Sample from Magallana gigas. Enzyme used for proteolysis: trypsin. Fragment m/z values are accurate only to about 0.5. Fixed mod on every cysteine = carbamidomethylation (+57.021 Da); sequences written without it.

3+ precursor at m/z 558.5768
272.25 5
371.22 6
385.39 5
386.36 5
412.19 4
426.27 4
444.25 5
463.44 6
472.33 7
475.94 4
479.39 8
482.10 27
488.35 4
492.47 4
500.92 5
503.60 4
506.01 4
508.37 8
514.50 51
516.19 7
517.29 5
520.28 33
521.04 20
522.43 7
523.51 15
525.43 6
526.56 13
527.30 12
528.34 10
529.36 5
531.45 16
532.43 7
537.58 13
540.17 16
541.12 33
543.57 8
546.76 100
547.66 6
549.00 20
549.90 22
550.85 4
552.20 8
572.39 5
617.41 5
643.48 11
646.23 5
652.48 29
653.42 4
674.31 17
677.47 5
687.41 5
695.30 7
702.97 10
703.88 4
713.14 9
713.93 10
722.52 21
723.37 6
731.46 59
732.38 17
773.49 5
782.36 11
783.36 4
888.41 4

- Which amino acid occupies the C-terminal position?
  Arginine, symbol R.

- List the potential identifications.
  {"DPGTCHQM[+15.9949]GGTMIPR": 0.99}

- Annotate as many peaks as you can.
  y2 (272.25), y3 (385.39), y5 (617.41), y6 (674.31), y10(2+) (572.39), y11(2+) (652.48), y12(2+) (702.97), b4 (371.22), b5 (531.45), b8(2+) (472.33), y11-H2O(2+) (643.48), y13-H2O(2+) (722.52), b10-H2O(2+) or y14(3+) (520.28), y7 or y13(2+) (731.46), b5 13C (532.43)